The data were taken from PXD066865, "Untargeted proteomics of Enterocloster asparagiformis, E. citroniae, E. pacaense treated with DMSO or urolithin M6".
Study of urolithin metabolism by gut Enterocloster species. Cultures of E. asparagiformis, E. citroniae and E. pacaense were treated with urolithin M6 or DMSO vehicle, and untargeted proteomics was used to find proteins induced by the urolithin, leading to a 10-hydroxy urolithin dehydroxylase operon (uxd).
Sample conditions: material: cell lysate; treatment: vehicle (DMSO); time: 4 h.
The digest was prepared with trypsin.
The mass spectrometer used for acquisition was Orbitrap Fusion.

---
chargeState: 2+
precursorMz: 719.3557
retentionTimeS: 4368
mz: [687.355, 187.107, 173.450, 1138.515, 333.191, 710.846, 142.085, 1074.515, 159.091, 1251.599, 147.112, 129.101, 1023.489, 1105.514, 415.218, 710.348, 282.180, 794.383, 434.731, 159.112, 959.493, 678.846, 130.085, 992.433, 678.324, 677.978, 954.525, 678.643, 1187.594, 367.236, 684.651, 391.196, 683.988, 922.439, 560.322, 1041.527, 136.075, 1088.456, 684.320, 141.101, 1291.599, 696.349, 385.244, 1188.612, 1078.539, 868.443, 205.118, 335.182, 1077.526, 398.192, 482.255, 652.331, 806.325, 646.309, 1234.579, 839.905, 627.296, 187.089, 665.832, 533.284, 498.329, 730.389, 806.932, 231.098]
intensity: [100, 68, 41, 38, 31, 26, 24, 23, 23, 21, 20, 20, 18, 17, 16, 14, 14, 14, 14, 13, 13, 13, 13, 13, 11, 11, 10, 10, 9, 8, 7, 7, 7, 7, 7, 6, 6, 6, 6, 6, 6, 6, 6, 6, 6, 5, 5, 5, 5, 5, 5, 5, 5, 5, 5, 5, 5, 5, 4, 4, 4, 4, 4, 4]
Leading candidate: K(cm)LDTQSM(ox)NLWK, probability 0.75
Neutral mass: 1436.697 Da
Ion assignments:
  687.355 parent-CH4SO(2+)
  1138.515 y9
  333.191 y2
  710.846 parent-NH3(2+)
  1074.515 y9-CH4SO
  159.091 immonium W
  1251.599 y10
  147.112 y1
  129.101 y1-H2O
  1023.489 y8
  1105.514 b9
  415.218 b3
  710.348 parent-H2O(2+)
  282.180 b2-H2O
  794.383 y6
  159.112 a1
  959.493 y8-CH4SO
  130.085 y1-NH3
  992.433 b8
  1187.594 y10-CH4SO
  922.439 y7
  560.322 y4
  1291.599 b10
  1077.526 a9
  398.192 b3-NH3
  1234.579 y10-NH3
  627.296 b5-NH3
  730.389 y6-CH4SO